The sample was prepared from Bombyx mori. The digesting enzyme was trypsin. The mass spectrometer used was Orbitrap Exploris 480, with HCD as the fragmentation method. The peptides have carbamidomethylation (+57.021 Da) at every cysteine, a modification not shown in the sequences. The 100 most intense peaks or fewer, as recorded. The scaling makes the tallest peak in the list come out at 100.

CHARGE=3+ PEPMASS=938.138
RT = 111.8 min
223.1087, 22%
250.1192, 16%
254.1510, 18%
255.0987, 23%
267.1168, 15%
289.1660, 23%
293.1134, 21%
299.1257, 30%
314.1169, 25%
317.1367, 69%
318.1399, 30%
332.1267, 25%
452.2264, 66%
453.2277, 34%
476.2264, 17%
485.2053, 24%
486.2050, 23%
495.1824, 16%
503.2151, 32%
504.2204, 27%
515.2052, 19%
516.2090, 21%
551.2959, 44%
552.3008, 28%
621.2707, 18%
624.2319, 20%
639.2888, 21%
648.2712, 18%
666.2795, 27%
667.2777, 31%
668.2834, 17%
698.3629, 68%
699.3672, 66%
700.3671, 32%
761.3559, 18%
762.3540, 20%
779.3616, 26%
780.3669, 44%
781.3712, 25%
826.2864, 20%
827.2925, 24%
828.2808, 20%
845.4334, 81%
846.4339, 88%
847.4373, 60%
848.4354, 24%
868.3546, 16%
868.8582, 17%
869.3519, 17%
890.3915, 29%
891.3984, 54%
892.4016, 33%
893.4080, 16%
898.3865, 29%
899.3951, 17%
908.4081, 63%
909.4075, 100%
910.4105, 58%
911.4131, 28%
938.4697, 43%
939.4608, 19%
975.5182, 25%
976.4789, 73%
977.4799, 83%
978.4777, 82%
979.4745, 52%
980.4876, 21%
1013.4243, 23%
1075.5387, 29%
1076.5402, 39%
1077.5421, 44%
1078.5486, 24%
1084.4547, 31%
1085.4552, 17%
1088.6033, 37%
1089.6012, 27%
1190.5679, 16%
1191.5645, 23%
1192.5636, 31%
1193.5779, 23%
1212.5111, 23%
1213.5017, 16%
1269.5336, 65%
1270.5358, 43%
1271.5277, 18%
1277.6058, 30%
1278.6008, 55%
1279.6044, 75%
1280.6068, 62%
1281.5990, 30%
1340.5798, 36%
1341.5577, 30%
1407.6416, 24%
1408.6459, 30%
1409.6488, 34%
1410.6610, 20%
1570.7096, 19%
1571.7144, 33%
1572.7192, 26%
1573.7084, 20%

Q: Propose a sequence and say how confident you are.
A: KIVEINDYLLGTLAGGAADCVYWDR - 99%

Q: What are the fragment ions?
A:
y3 476.2264
y4 639.2888
y6 898.3865
y7 1013.4243
y8 1084.4547
y10 1212.5111
y11 1269.5336
y12 1340.5798
b8 975.5182
b9 1088.6033
y4-H2O 621.2707
y23-NH3++ 1277.6058
y6 isotope 899.3951
y8 isotope 1085.4552
b9 isotope 1089.6012
y11 isotope 1270.5358

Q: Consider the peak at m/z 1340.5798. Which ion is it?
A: Peak m/z 1340.5798 -> y12: the last 12 residues (AGGAADCVYWDR), charge 1+.